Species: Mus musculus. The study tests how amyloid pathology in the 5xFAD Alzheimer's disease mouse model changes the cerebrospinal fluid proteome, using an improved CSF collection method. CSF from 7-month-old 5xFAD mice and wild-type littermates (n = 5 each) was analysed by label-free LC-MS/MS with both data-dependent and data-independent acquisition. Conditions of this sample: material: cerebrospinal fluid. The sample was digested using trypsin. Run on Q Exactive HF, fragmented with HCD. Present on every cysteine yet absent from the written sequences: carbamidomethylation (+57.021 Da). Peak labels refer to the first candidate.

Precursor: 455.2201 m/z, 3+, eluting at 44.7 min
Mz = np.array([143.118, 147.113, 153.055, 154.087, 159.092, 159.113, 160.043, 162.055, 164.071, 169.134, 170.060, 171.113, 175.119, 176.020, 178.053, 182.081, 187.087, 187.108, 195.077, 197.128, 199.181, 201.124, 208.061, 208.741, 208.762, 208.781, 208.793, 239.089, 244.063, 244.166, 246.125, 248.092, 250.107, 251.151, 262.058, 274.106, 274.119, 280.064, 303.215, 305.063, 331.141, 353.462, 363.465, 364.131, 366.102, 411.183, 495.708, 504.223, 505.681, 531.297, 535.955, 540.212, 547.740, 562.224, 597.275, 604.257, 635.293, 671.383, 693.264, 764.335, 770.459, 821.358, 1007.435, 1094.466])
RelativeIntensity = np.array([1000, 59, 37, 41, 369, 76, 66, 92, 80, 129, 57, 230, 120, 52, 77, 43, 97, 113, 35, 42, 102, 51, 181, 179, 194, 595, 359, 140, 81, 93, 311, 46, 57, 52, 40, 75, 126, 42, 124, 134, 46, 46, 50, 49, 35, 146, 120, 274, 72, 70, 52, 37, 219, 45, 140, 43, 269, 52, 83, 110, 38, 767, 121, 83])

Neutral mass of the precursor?
1362.638 Da, where the mass equals 3 times (m/z − 1.00728).

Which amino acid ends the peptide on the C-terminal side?
Lysine (K).

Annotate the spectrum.
147.113 → y1 +K
303.215 → y2 +R
635.293 → y5 +GCD
764.335 → y6 +E
821.358 → y7 +G
411.183 → y7²⁺
1007.435 → y8 +W
504.223 → y8²⁺
1094.466 → y9 +S
547.740 → y9²⁺
597.275 → y10²⁺ +V
171.113 → b2 +GI
495.708 → y8-NH3²⁺
143.118 → a2
159.113 → internal VS-CO
187.108 → internal VS
246.125 → internal SW-CO
274.119 → internal SW
331.141 → internal SWG
159.092 → immonium W

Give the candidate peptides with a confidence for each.
GIVSWGEGCDRK
ID confidence: confident
Other candidates: nothing close

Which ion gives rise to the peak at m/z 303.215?
m/z 303.215 is identified as y2, representing the last 2 residues (RK), charge 1+.

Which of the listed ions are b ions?
b2.

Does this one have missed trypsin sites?
Missed sites: 1, after R11.